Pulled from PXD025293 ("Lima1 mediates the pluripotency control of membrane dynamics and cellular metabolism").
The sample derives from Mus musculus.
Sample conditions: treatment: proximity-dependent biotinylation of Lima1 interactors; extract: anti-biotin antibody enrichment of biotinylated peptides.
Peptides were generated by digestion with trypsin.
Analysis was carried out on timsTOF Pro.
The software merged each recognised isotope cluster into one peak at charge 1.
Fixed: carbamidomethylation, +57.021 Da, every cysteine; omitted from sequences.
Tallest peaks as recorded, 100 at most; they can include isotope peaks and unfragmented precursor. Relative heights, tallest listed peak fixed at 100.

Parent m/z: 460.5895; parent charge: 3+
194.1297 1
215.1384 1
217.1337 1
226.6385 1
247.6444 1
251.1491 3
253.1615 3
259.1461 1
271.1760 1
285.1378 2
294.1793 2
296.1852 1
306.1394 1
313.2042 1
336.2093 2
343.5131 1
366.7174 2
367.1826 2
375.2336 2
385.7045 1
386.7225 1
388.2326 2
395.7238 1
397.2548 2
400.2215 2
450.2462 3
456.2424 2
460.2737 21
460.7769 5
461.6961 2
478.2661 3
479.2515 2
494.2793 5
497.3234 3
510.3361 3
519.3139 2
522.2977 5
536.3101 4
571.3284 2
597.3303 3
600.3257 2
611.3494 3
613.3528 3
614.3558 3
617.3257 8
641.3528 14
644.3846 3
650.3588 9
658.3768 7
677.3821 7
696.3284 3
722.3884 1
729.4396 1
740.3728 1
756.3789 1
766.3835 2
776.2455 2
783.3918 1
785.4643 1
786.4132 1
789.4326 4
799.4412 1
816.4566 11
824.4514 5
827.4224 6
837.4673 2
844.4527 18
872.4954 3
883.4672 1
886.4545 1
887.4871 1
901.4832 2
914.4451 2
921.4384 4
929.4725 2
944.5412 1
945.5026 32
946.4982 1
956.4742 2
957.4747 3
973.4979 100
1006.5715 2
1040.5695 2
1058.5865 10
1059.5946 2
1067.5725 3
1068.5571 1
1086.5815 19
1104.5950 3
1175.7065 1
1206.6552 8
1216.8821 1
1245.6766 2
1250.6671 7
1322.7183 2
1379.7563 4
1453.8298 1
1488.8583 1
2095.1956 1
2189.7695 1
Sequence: RRPTFWEIFK (confidence 0.99)
Formula: C67H98N18O14
Calculated monoisotopic mass: 1378.7510 Da
Backbone bonds with an ion: 6 of 9
Taxon: Mus musculus
Assigned peaks:
ion	m/z
b4-NH3++	247.6444
y2+	294.1793
b2-NH3+	296.1852
b2+	313.2042
b4-NH3+	494.2793
y4+	536.3101
b9++	617.3257
b5-NH3+	641.3528
b5+	658.3768
y5+	722.3884
a6+	816.4566
b6-NH3+	827.4224
b6+	844.4527
a7+	945.5026
a7+ iso1	946.4982
b7-NH3+	956.4742
b7+	973.4979
a8+	1058.5865
a8+ iso1	1059.5946
y8+	1067.5725
b8-H2O+	1068.5571
b8+	1086.5815
parent+	1379.7563